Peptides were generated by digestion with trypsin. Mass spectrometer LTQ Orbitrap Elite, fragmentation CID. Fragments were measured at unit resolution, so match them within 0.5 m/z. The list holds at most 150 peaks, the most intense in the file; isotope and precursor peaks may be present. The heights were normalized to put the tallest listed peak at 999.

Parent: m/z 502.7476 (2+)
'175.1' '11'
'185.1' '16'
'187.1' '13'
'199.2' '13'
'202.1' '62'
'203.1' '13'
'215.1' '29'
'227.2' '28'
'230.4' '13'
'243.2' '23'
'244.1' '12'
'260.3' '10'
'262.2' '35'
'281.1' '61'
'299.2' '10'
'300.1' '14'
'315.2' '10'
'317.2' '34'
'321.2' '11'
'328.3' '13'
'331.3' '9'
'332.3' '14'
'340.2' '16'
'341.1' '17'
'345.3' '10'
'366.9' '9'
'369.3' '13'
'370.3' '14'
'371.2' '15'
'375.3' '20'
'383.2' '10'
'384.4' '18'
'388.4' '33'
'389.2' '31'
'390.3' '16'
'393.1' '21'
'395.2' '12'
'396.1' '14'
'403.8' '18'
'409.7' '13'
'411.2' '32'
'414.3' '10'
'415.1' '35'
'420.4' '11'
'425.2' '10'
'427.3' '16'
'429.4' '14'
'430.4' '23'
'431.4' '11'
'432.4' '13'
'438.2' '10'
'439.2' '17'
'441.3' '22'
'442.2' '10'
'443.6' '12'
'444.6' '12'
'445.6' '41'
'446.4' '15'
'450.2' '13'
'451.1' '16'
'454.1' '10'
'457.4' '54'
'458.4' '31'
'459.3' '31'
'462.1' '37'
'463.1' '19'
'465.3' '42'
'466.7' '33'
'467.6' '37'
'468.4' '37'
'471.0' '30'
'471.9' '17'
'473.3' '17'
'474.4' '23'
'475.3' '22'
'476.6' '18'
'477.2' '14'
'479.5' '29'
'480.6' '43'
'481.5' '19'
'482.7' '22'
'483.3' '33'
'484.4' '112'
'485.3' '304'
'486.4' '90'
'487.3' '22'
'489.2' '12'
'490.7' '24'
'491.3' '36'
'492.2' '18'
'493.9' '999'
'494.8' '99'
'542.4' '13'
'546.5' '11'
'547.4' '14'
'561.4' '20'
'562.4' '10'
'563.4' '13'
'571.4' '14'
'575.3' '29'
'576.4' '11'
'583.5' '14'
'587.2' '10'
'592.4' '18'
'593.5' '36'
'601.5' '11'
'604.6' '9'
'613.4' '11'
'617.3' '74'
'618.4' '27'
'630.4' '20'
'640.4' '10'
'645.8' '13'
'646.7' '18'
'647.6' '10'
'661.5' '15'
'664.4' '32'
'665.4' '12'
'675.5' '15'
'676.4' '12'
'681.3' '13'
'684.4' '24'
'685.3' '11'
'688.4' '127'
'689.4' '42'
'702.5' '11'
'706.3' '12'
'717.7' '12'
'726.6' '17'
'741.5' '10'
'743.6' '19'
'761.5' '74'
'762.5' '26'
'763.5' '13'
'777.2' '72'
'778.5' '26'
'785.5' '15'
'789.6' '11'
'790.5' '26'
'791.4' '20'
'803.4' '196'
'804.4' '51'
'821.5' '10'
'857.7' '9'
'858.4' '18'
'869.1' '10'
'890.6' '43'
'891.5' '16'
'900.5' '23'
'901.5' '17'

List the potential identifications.
NSDALEIDK
Match probability: 99%

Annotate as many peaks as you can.
b2 (202.1) | y2 (262.2) | b3 (317.2) | y3 (375.3) | precursor-H2O 2+ (493.9) | y5 (617.3) | y5 13C (618.4) | b6 (630.4) | y6 (688.4) | y6 13C (689.4) | y7 (803.4) | y7 13C (804.4)

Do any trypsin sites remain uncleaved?
Missed sites: 0.

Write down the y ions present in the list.
y2, y3, y5, y6 and y7.

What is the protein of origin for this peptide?
Peptidoglycan synthase FtsI (ftsI, A0A9X8RFE5), residues 229 to 237 (other genes whose proteins hold it: 5).